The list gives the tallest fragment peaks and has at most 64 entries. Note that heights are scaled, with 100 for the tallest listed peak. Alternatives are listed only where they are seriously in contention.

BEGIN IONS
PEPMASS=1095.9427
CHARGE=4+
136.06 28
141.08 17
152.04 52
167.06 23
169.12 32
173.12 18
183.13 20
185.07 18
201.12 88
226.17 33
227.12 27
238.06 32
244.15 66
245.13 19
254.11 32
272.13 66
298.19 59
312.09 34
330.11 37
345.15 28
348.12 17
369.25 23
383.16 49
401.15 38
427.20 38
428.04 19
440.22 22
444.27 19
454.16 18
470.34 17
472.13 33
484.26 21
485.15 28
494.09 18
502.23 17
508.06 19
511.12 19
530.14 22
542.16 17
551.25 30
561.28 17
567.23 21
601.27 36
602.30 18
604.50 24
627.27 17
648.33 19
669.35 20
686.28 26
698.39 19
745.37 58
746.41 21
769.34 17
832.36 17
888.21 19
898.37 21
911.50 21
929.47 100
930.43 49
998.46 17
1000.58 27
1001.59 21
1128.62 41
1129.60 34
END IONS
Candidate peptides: unidentified

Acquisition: The material is from Mus musculus. MS instrument: Orbitrap Fusion Lumos. Fragments were measured at unit resolution, so match them within 0.5 m/z.